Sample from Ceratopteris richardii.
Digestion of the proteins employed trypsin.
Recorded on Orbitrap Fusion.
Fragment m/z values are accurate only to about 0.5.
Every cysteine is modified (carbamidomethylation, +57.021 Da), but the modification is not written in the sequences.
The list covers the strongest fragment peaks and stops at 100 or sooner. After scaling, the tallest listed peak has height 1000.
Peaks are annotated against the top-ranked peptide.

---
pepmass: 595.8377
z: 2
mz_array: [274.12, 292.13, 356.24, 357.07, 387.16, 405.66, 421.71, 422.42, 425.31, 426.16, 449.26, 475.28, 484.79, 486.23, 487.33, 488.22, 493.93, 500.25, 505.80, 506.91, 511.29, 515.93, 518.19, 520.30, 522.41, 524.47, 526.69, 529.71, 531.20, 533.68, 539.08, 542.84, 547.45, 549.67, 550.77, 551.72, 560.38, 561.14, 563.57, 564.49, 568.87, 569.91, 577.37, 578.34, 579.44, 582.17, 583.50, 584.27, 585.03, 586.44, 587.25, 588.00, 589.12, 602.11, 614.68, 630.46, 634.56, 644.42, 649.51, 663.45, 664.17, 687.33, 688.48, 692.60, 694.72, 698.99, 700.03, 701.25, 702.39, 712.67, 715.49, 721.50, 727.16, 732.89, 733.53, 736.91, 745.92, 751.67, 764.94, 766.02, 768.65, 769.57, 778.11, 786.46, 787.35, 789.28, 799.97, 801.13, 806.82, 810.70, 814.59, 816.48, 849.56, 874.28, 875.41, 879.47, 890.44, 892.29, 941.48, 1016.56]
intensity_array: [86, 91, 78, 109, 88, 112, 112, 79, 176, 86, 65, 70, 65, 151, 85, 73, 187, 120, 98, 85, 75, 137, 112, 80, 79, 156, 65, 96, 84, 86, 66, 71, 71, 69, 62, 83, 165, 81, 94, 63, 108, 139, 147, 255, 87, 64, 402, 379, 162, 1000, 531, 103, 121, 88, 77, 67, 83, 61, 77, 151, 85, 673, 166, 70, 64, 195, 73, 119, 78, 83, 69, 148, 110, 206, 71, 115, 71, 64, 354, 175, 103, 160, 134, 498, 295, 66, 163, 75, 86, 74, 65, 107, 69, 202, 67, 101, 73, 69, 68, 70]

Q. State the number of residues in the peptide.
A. It has 10 residues.

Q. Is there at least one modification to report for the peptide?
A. The answer is no.

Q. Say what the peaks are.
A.
* 274.12 = b3-H2O
* 292.13 = b3
* 387.16 = b4-H2O
* 425.31 = y3
* 486.23 = b5-H2O
* 493.93 = y8^2
* 524.47 = y4
* 586.44 = precursor-H2O^2
* 687.33 = y5
* 688.48 = y5 13C
* 786.46 = y6
* 787.35 = y6 13C
* 879.47 = b8
* 1016.56 = b9

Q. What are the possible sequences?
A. FGSIVYVIHR - very strong, 99%

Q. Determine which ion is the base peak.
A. Assignment for m/z 586.44: precursor-H2O^2, i.e. the whole peptide after loss of water.

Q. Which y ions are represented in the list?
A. y3, y4, y5, y6 and y8.

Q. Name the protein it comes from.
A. Thioredoxin reductase (KP509_30G053500, A0A8T2R2E8), residues 219 to 228.